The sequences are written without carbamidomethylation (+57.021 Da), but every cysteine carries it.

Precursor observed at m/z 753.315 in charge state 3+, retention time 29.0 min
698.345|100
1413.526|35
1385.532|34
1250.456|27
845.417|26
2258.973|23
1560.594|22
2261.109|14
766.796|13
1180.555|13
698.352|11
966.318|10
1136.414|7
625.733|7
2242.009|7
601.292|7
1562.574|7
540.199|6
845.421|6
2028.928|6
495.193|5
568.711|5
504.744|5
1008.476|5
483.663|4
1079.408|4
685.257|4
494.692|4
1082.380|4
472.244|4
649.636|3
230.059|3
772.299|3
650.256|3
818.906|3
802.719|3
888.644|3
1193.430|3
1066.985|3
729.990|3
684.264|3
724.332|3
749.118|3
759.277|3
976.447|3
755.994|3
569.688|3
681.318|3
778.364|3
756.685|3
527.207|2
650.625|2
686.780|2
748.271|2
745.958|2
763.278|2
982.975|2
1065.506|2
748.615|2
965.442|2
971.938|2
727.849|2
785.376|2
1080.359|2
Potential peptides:
  CDTEHYCIGGGYFPEEAPR - high, 99%
Modified residues: only the fixed ones
Chemical formula: C97H136N26O33S2
Intensity explained: 61%
Bonds covered: 9 of 18
Neutral mass: 2256.923 Da
What each peak is:
m/z 698.345: y6
m/z 1413.526: b12
m/z 1385.532: a12
m/z 1250.456: b11
m/z 845.417: y7
m/z 1560.594: b13
m/z 966.318: b7
m/z 1136.414: b9
m/z 625.733: b11++
m/z 601.292: y5
m/z 540.199: b8++
m/z 568.711: b9++
m/z 504.744: y8++
m/z 1008.476: y8
m/z 483.663: b7++
m/z 1079.408: b8
m/z 472.244: y4
m/z 1193.430: b10
m/z 681.318: y6-NH3
m/z 1065.506: y9

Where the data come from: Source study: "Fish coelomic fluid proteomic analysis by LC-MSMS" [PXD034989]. Recorded for this sample: organism: Oncorhynchus mykiss. The protease used was trypsin. Mass spectrometer: timsTOF Pro.